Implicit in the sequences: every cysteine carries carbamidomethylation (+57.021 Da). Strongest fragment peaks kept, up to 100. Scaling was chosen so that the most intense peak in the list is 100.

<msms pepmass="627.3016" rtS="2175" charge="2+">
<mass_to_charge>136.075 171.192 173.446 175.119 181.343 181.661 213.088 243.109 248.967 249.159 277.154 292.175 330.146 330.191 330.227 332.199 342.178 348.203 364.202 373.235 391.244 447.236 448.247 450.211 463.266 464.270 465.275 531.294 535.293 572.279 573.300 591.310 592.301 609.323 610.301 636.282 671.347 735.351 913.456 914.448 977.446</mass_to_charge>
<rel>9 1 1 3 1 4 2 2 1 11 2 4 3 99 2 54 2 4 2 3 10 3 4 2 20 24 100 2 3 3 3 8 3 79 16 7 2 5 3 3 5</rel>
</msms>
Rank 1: YINQVADQM[Oxidation]R
Match probability: 90%
Mods: oxidation on M9 | Backbone bonds with an ion: 5 of 9 | Organism: Mycobacterium tuberculosis | Precursor neutral mass: 1252.589 Da
Peaks accounted for: {"175.119": "y(1)", "450.211": "y(3)", "636.282": "y(5)", "735.351": "y(6)", "977.446": "y(8)", "277.154": "b(2)", "572.279": "y(5)-CH4SO", "913.456": "y(8)-CH4SO", "671.347": "b(6)-H2O", "914.448": "b(8)-H2O", "249.159": "a(2)", "136.075": "Y immonium"}

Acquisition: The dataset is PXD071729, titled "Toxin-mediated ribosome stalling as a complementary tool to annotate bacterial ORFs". The material is from Mycobacterium tuberculosis H37Rv. Protein digestion was performed with trypsin. The measurements were made on Orbitrap Eclipse.